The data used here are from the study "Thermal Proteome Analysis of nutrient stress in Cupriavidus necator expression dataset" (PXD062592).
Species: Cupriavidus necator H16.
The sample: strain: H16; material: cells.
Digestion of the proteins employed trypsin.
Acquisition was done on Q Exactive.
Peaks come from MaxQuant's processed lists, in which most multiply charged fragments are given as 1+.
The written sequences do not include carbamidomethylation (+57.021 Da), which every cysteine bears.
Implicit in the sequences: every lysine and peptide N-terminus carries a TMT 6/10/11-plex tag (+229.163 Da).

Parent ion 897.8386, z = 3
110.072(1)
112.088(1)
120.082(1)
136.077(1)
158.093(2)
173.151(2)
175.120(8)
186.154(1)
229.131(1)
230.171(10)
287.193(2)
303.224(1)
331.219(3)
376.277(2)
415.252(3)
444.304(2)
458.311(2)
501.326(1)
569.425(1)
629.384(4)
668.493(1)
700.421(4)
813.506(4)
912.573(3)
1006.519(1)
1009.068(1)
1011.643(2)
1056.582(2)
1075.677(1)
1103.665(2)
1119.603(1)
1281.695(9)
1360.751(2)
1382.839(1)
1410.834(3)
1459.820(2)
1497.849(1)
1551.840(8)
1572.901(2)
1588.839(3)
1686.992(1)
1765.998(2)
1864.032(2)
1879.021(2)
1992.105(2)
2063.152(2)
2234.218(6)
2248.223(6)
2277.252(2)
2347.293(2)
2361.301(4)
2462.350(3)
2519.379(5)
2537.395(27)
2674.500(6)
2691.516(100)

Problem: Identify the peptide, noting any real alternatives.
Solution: TLGQAIVVENRPGAGGNIGAELVAR (0.99)

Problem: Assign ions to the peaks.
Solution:
immonium R-NH3 112.088
y1-NH3 158.093
y1 175.120
y2-NH3 229.131
tag ion 230.171
a1 303.224
b1 331.219
b2 444.304
y4 458.311
b3 501.326
b4 629.384
b5 700.421
b6 813.506
b7 912.573
b19-NH3^2 1009.068
b8 1011.643
y11 1056.582
y14 1281.695
a11 1382.839
b11 1410.834
y16 1551.840
b17 1864.032
y19 1879.021
y20 1992.105
y21 2063.152
b21 2234.218
y23 2248.223
b22 2347.293
y24 2361.301
precursor 2691.516